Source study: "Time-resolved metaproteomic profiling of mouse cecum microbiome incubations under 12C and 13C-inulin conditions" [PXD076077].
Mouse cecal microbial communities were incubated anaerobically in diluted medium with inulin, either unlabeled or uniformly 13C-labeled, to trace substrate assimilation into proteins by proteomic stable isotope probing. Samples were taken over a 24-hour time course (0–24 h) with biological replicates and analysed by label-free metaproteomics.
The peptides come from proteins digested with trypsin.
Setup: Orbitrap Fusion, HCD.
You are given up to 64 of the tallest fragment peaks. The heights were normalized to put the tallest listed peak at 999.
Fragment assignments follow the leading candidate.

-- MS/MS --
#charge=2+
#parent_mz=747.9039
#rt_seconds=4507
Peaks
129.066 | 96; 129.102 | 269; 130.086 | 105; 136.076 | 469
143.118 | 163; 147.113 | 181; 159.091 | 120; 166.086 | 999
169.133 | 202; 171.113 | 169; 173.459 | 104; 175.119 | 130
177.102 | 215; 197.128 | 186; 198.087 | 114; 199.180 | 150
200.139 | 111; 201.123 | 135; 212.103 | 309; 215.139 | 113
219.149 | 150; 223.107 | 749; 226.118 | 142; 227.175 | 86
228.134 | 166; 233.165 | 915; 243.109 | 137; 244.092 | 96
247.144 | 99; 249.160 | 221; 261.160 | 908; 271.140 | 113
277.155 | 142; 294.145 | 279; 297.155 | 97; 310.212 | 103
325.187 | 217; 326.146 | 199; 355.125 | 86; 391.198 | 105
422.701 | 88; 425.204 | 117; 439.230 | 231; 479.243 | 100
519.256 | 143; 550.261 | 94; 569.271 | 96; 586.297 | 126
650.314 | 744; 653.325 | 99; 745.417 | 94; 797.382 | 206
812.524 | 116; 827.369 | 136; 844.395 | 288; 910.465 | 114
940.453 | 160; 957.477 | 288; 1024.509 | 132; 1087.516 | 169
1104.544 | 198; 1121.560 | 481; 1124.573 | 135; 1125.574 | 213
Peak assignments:
y1	147.113
y3	425.204
y5	650.314
y6	797.382
y7	910.465
y8	1024.509
y9	1121.560
b2	261.160
y1-H2O	129.102
y1-NH3	130.086
y9-NH3	1104.544
a2	233.165
IPN internal	325.187
immonium Y	136.076
Suggested sequence: LFIPNLFPQYDK (confidence 99%)
Chemical formula: C74H107N15O18; Calculated monoisotopic mass: 1493.7919 Da; Precursor mass error: +0.9 ppm; Bonds covered: 8 of 11; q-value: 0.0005